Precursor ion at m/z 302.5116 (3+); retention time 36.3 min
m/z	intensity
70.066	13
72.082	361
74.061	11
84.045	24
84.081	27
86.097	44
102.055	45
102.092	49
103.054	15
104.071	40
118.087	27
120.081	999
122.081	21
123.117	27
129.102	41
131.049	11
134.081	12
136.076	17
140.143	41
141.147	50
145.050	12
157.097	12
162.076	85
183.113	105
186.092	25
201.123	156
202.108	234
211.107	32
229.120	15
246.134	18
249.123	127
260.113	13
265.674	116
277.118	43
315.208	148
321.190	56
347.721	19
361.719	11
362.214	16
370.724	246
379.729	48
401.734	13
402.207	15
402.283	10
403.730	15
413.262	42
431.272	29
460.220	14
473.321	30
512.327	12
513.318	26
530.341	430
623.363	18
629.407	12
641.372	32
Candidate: FEVGARKV
ID confidence: 99%
Modified residues: none; Elemental formula: C41H68N12O11; Intensity explained: 73%; Backbone bonds with an ion: 6 of 7; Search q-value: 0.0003; Source protein: GDP-L-fucose synthase (GFUS, Q13630); Location: 102-109
Annotation: {"immonium V": 72.082, "immonium E-H2O": 84.045, "immonium K-NH3": 84.081, "immonium E": 102.055, "y1": 118.087, "immonium F": 120.081, "internal-VG-CO": 129.102, "internal-VG": 157.097, "internal-EV-CO": 201.123, "internal-EV-H2O": 211.107, "internal-EV": 229.120, "a2": 249.123, "y5(2+)": 265.674, "b2": 277.118, "y6(2+)": 315.208, "y7-H2O(2+)": 370.724, "y7(2+)": 379.729, "y3": 402.283, "internal-GARK": 413.262, "y4": 473.321, "y5-NH3": 513.318, "y5": 530.341, "y6": 629.407}

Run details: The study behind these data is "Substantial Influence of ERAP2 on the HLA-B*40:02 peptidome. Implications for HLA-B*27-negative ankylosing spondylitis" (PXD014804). The sample material stems from Homo sapiens. Recorded for this sample: strain: HMy2.C1R transfected with HLA-B*40:02; material: B lymphoblastoid cells; extract: HLA class I-bound peptides (W6/32 immunoaffinity, acid elution). No digest: the peptides were measured without adding a protease. Precursors were fragmented using HCD; instrument: Q Exactive.